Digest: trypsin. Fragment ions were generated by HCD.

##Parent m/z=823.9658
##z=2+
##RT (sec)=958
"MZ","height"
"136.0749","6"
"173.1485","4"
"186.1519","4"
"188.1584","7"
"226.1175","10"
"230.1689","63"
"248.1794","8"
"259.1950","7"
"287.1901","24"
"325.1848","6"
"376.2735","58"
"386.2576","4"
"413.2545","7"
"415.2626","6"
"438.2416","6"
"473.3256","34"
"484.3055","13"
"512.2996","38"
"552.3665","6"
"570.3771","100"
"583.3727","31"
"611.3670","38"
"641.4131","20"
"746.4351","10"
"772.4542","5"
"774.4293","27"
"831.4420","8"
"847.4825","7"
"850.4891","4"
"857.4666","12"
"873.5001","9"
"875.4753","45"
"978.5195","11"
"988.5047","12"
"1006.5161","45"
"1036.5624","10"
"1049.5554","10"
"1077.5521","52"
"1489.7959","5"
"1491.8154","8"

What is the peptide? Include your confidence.
[TMT6plex]-GPQVYTMAPPK[TMT6plex] - 99%

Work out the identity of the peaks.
[(136.0749, "Imm-Y"), (226.1175, "int. PQ"), (230.1689, "cleaved tag"), (259.1950, "a1+"), (287.1901, "b1+"), (325.1848, "int. PQV"), (376.2735, "y1+"), (473.3256, "y2+"), (484.3055, "a3+"), (512.2996, "b3+"), (552.3665, "y3-H2O+"), (570.3771, "y3+"), (583.3727, "a4+"), (611.3670, "b4+"), (641.4131, "y4+"), (746.4351, "a5+"), (772.4542, "y5+"), (774.4293, "b5+"), (847.4825, "a6+"), (857.4666, "b6-H2O+"), (873.5001, "y6+"), (875.4753, "b6+"), (978.5195, "a7+"), (988.5047, "b7-H2O+"), (1006.5161, "b7+"), (1036.5624, "y7+"), (1049.5554, "a8+"), (1077.5521, "b8+")]

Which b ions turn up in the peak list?
b1, b3, b4, b5, b6, b7 and b8.

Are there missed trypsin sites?
The peptide contains none.

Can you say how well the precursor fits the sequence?
The computed m/z is 823.9706; the error is therefore -5.9 ppm.